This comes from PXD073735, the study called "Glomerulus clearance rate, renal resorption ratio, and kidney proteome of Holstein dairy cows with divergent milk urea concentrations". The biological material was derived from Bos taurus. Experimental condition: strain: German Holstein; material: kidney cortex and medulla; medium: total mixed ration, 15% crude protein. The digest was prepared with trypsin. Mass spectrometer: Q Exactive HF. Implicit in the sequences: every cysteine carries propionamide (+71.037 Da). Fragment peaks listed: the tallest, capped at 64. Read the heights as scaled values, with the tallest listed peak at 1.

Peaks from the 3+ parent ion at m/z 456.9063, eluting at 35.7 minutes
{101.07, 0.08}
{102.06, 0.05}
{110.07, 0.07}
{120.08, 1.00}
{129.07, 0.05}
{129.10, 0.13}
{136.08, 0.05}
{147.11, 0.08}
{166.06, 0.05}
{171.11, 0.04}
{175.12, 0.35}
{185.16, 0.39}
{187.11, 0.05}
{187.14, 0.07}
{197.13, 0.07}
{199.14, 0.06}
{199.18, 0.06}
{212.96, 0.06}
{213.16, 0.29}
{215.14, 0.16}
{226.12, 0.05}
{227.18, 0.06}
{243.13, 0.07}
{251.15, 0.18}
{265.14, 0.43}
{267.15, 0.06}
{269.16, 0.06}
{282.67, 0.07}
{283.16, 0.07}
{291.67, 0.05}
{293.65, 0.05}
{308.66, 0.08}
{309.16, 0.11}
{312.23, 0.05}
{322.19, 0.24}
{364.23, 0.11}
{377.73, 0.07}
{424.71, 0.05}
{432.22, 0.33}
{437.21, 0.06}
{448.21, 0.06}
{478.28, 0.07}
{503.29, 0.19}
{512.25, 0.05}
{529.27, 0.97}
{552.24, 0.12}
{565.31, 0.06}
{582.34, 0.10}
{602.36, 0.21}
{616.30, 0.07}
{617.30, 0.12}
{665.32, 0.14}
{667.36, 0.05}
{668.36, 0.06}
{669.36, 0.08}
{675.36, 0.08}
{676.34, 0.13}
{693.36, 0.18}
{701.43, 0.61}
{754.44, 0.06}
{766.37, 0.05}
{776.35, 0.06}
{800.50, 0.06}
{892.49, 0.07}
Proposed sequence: IHLNSQFPGAER
Chance of being right: 0.99
Could also be: n/a
Modifications: none; Formula: C60H93N19O18; Calculated mass: 1367.6946 Da; Error: +1.8 ppm; Matched intensity: 48%; Cleavages seen: 8 of 11; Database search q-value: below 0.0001; Protein: Selenocysteine lyase (SCLY, A2VDS1); Protein's organism: Bos taurus; Observed mass: 1367.697 Da; Order not fixed by the main ion series: I1-H2, G9-E11
Fragment matches: {"y1": 175.12, "y4": 432.22, "y5": 529.27, "y5^2": 265.14, "y6": 676.34, "b2": 251.15, "b3": 364.23, "b4": 478.28, "b5": 565.31, "b5^2": 283.16, "b6": 693.36, "y5-17": 512.25, "y8-18^2": 437.21, "b6-18": 675.36, "int GA": 129.07, "int PGA": 226.12, "imm. Q": 101.07, "imm. E": 102.06, "imm. H": 110.07, "imm. F": 120.08}